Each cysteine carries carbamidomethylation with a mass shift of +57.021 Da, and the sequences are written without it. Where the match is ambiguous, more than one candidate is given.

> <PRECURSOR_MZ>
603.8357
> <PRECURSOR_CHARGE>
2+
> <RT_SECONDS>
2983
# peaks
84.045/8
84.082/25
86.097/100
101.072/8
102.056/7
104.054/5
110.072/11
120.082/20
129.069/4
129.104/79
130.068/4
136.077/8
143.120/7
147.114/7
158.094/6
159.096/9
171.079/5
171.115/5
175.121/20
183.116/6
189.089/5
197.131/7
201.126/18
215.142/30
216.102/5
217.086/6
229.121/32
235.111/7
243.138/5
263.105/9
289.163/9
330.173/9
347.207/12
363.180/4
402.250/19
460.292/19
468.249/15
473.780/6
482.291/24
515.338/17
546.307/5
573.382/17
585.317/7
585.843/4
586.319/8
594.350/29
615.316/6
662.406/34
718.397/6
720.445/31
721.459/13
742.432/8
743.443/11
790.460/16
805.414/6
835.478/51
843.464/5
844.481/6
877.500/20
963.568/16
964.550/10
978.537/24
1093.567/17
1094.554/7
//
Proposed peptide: IDTSQFILNR
Confidence: firm
PTMs: none
Molecular formula: C53H87N15O17
Error: +13.6 ppm
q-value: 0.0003
Termini: one end was not made by the enzyme
Fragment assignments: 175.121 = y1, 289.163 = y2, 402.250 = y3, 515.338 = y4, 662.406 = y5, 790.460 = y6, 877.500 = y7, 978.537 = y8, 1093.567 = y9, 229.121 = b2, 330.173 = b3, 805.414 = b7, 158.094 = y1-NH3, 201.126 = a2, 84.045 = Q-NH3 immonium, 86.097 = L/I immonium, 101.072 = Q immonium, 120.082 = F immonium

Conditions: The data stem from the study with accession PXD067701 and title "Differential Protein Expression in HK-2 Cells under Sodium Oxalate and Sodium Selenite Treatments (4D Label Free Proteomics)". The sample was prepared from Homo sapiens. Recorded for this sample: strain: HK-2; material: cells. Proteolysis: trypsin. MS2 spectra: HCD, acquired on Q Exactive.